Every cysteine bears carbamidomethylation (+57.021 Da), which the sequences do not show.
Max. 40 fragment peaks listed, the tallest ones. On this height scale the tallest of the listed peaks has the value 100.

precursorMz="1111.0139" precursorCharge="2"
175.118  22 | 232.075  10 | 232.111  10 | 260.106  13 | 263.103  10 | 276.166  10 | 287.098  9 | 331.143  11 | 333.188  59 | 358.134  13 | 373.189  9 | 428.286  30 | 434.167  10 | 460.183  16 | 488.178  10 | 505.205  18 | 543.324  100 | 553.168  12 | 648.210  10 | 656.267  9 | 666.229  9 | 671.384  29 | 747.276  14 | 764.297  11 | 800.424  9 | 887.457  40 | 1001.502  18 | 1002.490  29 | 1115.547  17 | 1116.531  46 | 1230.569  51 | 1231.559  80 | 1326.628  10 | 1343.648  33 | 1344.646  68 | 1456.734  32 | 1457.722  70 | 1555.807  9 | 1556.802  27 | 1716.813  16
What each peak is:
175.118  y1
276.166  y2
333.188  y3
543.324  y5
671.384  y6
800.424  y7
887.457  y8
1002.490  y9
1116.531  y10
1231.559  y11
1344.646  y12
1457.722  y13
1556.802  y14
1716.813  y15
263.103  b2
434.167  b4
505.205  b5
764.297  b7
1326.628  y12-H2O
488.178  b5-NH3
648.210  b6-NH3
747.276  b7-NH3
232.075  int. AC
232.111  int. CV-CO
260.106  int. CV
287.098  int. DGN
331.143  int. ACV
358.134  int. DGNA
373.189  int. CVL
Likeliest peptide: FDGNACVLLN[+0.9840]NN[+0.9840]SEQPIGTR
Est. probability: 0.55
Close rivals: FDGNACVLLN[+0.9840]N[+0.9840]NSEQPIGTR [0.40]
Organism: Escherichia coli
Neutral mass: 2220.013 Da

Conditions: Sample source (organism): Escherichia coli. Sample details: run type: fraction series; material: cells; pool: peptides of all growth temperatures (37°C and 42°C); extract: high pH reversed-phase peptide fraction. Proteins were cut into peptides with trypsin. Which instrument? Q Exactive.